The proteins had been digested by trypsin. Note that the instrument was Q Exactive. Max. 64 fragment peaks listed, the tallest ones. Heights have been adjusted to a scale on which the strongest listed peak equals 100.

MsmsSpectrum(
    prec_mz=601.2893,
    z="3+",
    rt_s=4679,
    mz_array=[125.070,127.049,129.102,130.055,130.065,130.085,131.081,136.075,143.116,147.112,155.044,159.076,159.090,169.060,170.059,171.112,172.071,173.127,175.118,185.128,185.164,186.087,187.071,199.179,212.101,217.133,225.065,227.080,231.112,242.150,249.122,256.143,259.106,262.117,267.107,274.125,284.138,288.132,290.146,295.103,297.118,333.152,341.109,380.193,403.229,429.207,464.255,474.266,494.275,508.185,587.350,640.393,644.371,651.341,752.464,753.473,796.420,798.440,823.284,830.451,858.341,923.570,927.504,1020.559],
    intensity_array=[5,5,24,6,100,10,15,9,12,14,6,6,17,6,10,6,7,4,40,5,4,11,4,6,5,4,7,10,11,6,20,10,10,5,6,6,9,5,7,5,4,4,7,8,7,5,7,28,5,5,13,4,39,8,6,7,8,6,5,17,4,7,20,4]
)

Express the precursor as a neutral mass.
Multiplying (m/z − 1.00728) by 3 gives a neutral mass of 1800.846 Da.

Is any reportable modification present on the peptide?
No, nothing to report.

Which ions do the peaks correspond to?
- 175.12: y1
- 290.15: y2
- 403.23: y3
- 474.27: y4
- 587.35: y5
- 644.37: y6
- 830.45: y7
- 927.50: y8
- 464.26: y8++
- 172.07: b2
- 155.04: b2-NH3
- 341.11: b4-NH3
- 858.34: b9-NH3
- 242.15: int(GIA)
- 333.15: int(GQF)
- 159.09: imm(W)

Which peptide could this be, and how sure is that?
GNGEGQFNAPWGIAIDR, 99%

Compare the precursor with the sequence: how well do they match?
The mass error is -4.6 ppm, as the calculated m/z is 601.2921.